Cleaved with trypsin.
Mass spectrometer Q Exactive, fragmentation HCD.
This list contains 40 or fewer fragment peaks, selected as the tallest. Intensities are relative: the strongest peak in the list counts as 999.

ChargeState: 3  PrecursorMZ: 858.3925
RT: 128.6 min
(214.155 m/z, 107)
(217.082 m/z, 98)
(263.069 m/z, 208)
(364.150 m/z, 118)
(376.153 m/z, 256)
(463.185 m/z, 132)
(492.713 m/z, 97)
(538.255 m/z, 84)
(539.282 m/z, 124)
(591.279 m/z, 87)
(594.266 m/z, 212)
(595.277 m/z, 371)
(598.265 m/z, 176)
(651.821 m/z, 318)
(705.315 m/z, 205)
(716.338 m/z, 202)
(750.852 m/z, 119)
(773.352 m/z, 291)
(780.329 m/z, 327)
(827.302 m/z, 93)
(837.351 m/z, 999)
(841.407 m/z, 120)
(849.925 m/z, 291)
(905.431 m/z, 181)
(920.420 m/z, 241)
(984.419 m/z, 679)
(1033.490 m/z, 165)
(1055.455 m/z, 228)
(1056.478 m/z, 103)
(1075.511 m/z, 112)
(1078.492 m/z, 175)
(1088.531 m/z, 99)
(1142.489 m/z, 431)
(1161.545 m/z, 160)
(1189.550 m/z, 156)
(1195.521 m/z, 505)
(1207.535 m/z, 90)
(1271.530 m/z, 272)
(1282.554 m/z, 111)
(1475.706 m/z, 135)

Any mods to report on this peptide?
Yes, report oxidation on M1 and oxidation on M21.

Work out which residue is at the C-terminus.
Arginine, i.e. R.

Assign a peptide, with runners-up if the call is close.
M(+15.99)DLSKPSTQANLESAFGGESM(+15.99)ANR
Posterior probability: 0.99

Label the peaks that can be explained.
217.08 internal ES
263.07 b2
376.15 b3
463.19 b4
492.71 y9^2+
538.26 b10^2+
591.28 b5
594.27 y5
595.28 b11^2+
651.82 b12^2+
716.34 b13^2+
750.85 b14-H2O^2+
773.35 y8-CH4SO
780.33 y7
837.35 y8
920.42 y9-CH4SO
984.42 y9
1055.46 y10
1075.51 b10
1078.49 y11-CH4SO
1142.49 y11
1189.55 b11
1207.54 y12-CH4SO
1271.53 y12
Likely interfering peptide: QISNLQQSISDAEQR, charge 2, m/z 858.93; its peaks: y6 705.32, y8 905.43, y9 1033.49, y10 1161.55, y13 1475.71